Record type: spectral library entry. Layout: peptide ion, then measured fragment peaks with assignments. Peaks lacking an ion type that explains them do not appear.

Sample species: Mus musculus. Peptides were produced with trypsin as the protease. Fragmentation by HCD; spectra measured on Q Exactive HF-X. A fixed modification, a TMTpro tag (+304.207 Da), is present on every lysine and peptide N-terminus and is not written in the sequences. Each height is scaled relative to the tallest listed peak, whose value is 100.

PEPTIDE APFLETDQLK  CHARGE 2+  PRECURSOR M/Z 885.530
120.082	32.1 [immonium F]
348.266	37.8 [a(1)]
376.260	100.0 [b(1)]
451.327	56.1 [y(1)]
487.259	9.6 [internal PFLE]
564.413	18.0 [y(2)]
620.382	18.7 [b(3)]
675.445	11.8 [y(3)-17]
692.472	23.6 [y(3)]
733.467	13.3 [b(4)]
807.500	10.3 [y(4)]
862.510	14.0 [b(5)]
908.547	16.5 [y(5)]
1037.591	12.2 [y(6)]
1078.586	16.9 [b(7)]
1394.800	27.4 [y(9)]
Match confidence: secure, 99%